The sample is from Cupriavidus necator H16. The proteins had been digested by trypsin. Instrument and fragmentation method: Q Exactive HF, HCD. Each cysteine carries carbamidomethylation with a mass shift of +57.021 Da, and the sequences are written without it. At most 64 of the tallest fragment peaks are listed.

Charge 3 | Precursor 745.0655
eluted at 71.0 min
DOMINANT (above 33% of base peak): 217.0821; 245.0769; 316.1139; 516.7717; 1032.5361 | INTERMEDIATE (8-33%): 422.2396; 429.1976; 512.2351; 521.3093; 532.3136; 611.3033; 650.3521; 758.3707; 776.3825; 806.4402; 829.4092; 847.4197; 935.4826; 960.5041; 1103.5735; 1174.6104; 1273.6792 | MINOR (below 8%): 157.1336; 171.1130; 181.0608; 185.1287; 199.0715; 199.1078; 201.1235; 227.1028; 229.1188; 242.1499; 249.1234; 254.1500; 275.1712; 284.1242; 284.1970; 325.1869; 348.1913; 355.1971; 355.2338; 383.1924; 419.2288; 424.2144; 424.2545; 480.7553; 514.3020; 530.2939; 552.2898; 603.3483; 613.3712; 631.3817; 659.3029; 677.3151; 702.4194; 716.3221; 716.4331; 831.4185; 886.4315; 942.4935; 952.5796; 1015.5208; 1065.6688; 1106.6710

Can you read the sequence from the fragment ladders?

A precursor at m/z 745.0655 with charge 3+ means a neutral mass of 2232.175 Da.

y ladder from the C-terminus, baseline water + proton = 19.018:
y2 275.1712: +256.1534 = a gap (could be K + Q, in either order)
y3 422.2396: +147.0684 = F
y4 521.3093: +99.0697 = V
y5 650.3521: +129.0428 = E
y? 806.4402: +156.0881 = a gap (could be R, or G + V, in either order)
y? 935.4826: +129.0424 = E
y? 1032.5361: +97.0535 = P
y? 1103.5735: +71.0374 = A
y? 1174.6104: +71.0369 = A
y? 1273.6792: +99.0688 = V
Step from the last y ion to MH+: 959.50 = a gap, left open

From the N-terminus, the b series, with one proton (1.007) as its origin:
b2 245.0769: +244.0696 = a gap (could be D + E, or M(+15.99) + P, in either order)
b3 316.1139: +71.0370 = A
b4 429.1976: +113.0837 = L/I
b6 677.3151: +248.1175 = a gap (could be F + T, in either order)
b7 776.3825: +99.0674 = V
b8 847.4197: +71.0372 = A
b9 960.5041: +113.0844 = L/I

Partial sequence: <244.0696>AL<248.1175>VALVAAPE<156.0881>EVF<256.1534>. L is written for L/I.

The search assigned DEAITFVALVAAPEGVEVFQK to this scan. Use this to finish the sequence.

Gap 244.0696 -> DE (244.070)
Gap 248.1175 -> TF (248.116)
Gap 156.0881 -> GV (156.090)
Gap 256.1534 -> QK (256.154)
Whole peptide: calculated 2232.168 Da, measured 2232.175.

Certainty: very strong
Ion assignments: 275.17 y2; 422.24 y3; 521.31 y4; 650.35 y5; 806.44 y7; 935.48 y8; 1032.54 y9; 516.77 y9++; 1103.57 y10; 552.29 y10++; 1174.61 y11; 1273.68 y12; 245.08 b2; 316.11 b3; 429.20 b4; 677.32 b6; 776.38 b7; 847.42 b8; 960.50 b9; 512.24 b5-H2O; 659.30 b6-H2O; 758.37 b7-H2O; 829.41 b8-H2O; 942.49 b9-H2O; 217.08 a2; 157.13 int(AI-CO); 171.11 int(VA); 185.13 int(AI); 199.11 int(PE-CO); 201.12 int(VE-CO); 227.10 int(PE); 229.12 int(VE); 242.15 int(VAA); 249.12 int(TF); 284.12 int(PEG); 284.20 int(VAL); 348.19 int(TFV); 355.23 int(ALVA); 383.19 int(PEGV); 419.23 int(TFVA); 611.30 int(PEGVEV)